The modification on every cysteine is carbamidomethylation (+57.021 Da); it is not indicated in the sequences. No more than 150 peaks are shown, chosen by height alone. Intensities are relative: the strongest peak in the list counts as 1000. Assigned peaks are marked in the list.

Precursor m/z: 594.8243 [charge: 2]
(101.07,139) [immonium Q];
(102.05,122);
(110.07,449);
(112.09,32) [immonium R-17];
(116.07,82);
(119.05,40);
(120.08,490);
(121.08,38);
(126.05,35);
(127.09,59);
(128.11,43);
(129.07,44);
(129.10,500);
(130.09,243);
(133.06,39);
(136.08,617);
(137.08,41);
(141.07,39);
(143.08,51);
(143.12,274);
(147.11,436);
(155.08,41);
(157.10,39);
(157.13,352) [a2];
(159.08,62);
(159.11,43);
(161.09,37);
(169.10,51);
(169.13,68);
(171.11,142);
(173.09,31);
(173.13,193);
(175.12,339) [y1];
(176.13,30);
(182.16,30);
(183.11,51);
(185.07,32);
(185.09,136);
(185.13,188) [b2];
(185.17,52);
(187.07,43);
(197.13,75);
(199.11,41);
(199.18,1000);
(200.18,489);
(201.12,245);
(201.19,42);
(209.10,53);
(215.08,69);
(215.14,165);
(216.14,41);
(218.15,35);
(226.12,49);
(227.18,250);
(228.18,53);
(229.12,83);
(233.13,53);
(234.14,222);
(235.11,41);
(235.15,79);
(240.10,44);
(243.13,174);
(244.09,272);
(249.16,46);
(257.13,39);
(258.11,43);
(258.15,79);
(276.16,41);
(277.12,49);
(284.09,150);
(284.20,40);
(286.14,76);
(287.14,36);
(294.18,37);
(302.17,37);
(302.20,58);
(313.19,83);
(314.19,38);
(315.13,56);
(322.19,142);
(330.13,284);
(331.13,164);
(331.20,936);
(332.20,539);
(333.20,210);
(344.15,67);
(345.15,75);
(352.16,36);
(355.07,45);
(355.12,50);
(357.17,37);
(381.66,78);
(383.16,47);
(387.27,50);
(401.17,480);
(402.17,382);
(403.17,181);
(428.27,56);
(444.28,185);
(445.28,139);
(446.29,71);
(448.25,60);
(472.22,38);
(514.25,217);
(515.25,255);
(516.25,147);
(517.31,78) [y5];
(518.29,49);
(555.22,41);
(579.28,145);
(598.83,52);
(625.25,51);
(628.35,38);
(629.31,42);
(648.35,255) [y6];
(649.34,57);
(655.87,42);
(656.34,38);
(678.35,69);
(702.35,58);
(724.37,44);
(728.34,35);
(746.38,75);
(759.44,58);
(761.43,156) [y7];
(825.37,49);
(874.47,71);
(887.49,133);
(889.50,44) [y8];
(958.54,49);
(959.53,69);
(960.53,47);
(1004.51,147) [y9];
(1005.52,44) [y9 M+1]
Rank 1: AIDQIMGVSVR
Estimated confidence: 0.90
Alternatives: none close
Modified residues: none | Source protein: 2-isopropylmalate synthase (PTTT1_LOCUS46617, A0A8J9SG73) | Location: 544-554 | Observed mass: 1187.634 Da | Order not fixed by the main ion series: A1-I2, G7-V10

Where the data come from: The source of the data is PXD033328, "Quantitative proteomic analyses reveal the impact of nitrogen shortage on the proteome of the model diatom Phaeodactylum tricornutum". Species: Phaeodactylum tricornutum. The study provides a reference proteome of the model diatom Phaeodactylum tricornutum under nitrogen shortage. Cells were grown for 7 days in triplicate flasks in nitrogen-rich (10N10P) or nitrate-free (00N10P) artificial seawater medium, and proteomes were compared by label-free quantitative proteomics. Sample conditions: strain: Pt1 CCMP2561; material: cells; time: 7 days. Proteins were proteolysed with trypsin. Run on Q Exactive HF, fragmented with HCD.